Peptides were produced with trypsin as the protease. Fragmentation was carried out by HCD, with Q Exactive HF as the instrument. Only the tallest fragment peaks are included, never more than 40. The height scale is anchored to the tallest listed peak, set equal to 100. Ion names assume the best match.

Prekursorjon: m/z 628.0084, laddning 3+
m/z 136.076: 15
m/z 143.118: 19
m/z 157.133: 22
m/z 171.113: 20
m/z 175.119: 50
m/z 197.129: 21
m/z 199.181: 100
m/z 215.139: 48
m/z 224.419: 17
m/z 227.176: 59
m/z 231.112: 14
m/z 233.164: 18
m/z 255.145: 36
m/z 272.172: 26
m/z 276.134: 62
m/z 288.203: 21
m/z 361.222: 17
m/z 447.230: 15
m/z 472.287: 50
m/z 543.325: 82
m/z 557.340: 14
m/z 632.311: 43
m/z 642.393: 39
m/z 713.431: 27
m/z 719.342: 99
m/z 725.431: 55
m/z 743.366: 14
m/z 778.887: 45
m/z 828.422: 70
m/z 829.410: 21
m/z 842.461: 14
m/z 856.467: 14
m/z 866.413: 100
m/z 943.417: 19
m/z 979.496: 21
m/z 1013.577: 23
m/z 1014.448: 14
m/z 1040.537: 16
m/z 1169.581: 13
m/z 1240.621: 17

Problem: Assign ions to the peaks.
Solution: 143.12 is internal VA-CO, 171.11 is internal VA, 175.12 is y1, 199.18 is a2, 227.18 is b2, 255.15 is y2-NH3, 272.17 is y2, 472.29 is y4, 543.33 is y5, 642.39 is y6, 713.43 is y7, 743.37 is y14(2+), 778.89 is y15(2+), 828.42 is y16(2+), 1040.54 is b10, 1169.58 is b11, 1240.62 is b12

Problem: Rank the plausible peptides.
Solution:
* LLVAGRGDEEEAVASLPR 99%

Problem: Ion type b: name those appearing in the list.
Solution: b2, b10, b11 and b12.